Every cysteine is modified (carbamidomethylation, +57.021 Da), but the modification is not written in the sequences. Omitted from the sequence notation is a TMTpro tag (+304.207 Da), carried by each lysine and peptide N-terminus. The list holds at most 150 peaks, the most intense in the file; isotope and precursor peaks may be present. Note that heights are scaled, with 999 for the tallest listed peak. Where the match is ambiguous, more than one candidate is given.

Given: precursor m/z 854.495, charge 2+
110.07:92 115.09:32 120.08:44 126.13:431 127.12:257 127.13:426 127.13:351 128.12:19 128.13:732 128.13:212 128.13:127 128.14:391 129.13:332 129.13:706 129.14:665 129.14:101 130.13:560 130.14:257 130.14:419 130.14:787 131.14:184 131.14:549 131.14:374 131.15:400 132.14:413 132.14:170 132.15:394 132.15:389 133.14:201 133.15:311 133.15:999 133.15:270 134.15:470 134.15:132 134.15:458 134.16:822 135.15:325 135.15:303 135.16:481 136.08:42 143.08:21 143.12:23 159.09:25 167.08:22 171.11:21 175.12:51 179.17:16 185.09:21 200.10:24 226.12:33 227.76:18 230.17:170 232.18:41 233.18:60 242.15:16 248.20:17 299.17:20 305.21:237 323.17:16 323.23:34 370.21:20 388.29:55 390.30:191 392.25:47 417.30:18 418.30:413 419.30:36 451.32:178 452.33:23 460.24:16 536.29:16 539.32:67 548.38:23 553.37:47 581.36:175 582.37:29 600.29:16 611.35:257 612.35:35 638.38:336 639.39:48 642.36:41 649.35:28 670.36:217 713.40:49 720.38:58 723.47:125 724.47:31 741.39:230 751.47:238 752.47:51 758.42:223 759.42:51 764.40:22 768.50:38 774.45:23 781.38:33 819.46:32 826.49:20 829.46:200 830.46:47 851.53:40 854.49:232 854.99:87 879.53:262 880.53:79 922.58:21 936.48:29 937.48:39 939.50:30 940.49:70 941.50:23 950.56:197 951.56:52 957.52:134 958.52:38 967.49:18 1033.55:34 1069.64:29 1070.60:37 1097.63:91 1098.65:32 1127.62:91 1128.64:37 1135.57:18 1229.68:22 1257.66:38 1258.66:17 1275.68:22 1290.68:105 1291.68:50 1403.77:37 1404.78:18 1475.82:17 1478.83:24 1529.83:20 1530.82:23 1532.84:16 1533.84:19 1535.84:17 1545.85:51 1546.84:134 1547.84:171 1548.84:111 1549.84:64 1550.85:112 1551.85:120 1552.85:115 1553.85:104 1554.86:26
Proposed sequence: LYGIQAFCK 99%
Modified residues: only the fixed ones; Elemental formula: C67[13C]14H128N14[15N]4O19S; Matched intensity: 87%; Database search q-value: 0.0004; From protein: GrpE protein homolog 1, mitochondrial (GRPEL1, Q9HAV7); Organism: Homo sapiens; Observed mass: 1706.975 Da; Stretches of unproven order: none
Annotation:
- 133.15: reporter ion
- 134.16: reporter ion
- 130.14: reporter ion
- 128.13: reporter ion
- 129.13: reporter ion
- 129.14: reporter ion
- 130.13: reporter ion
- 131.14: reporter ion
- 135.16: reporter ion
- 134.15: reporter ion
- 134.15: reporter ion
- 126.13: reporter ion
- 127.13: reporter ion
- 130.14: reporter ion
- 418.30: b1
- 132.14: reporter ion
- 131.15: reporter ion
- 132.15: reporter ion
- 128.14: reporter ion
- 132.15: reporter ion
- 131.14: reporter ion
- 127.13: reporter ion
- 638.38: b3
- 129.13: reporter ion
- 135.15: reporter ion
- 133.15: reporter ion
- 135.15: reporter ion
- 133.15: reporter ion
- 879.53: b5
- 127.12: reporter ion
- 130.14: reporter ion
- 611.35: y2
- 751.47: b4
- 305.21: intact tag
- 854.49: prec^2
- 741.39: y3-NH3
- 758.42: y3
- 128.13: reporter ion
- 133.14: reporter ion
- 829.46: y4
- 950.56: b6
- 390.30: a1
- 131.14: reporter ion
- 451.32: y1
- 581.36: b2
- 132.14: reporter ion
- 957.52: y5
- 134.15: reporter ion
- 128.13: reporter ion
- 723.47: a4
- 1290.68: y8
- 129.14: reporter ion
- 1097.63: b7
- 1127.62: y7
- 854.99: prec^2 M+1
- 880.53: b5 M+1
- 940.49: y5-NH3
- 951.56: b6 M+1
- 759.42: y3 M+1
- 752.47: b4 M+1
- 1291.68: y8 M+1
- 639.39: b3 M+1
- 830.46: y4 M+1
- 553.37: a2
- 120.08: immonium F
- 136.08: immonium Y
- 851.53: a5
- 958.52: y5 M+1
- 1257.66: b8
- 1070.60: y6
- 419.30: b1 M+1
- 612.35: y2 M+1
- 724.47: a4 M+1
- 1069.64: a7
- 582.37: b2 M+1
- 200.10: internal-QA
- 143.12: internal-GI-CO
- 452.33: y1 M+1
- 941.50: y5-NH3 M+1
- 1229.68: a8
- 171.11: internal-GI
- 299.17: internal-GIQ
- 370.21: internal-GIQA
- 128.12: reporter ion
- 1258.66: b8 M+1
- 242.15: internal-IQ

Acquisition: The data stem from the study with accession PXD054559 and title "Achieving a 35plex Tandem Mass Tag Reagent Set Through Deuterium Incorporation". The biological source of the sample is Homo sapiens. Experimental condition: material: cells. Digestion enzyme: trypsin. Tandem mass spectra were obtained by HCD.